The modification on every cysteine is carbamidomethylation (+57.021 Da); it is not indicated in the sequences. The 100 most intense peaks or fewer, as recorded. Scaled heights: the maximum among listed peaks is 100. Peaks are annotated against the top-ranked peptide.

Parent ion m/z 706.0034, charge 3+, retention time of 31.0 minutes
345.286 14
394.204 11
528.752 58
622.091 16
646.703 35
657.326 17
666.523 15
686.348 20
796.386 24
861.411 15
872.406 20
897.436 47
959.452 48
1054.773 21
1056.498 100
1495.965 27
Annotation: y6 at 686.348, y8 at 872.406, y9 at 959.452, y10 at 1056.498, y10++ at 528.752, b9 at 897.436
Candidate peptides:
1. TPPTNASLDYPSADSEHVSK, probability 0.90
Mods: none
Chemical formula: C90H138N24O35
Precursor error: +6.0 ppm
Explained intensity: 60%
Cleavages seen: 5 of 19

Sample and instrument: The sample comes from Arabidopsis thaliana. Thylakoids pelleted from leaf homogenate; plastoglobules released by sonication and floated on sucrose, lyophilized; SDS-PAGE, lanes cut into 7 or 9 slices, in-gel trypsin digestion; label-free nano-LC-MS/MS on Q Exactive. The sample: strain: Col-0; time: 2.5 weeks growth; medium: soil, 16 hour photoperiod. The proteins had been digested by trypsin. The spectra were recorded on Q Exactive.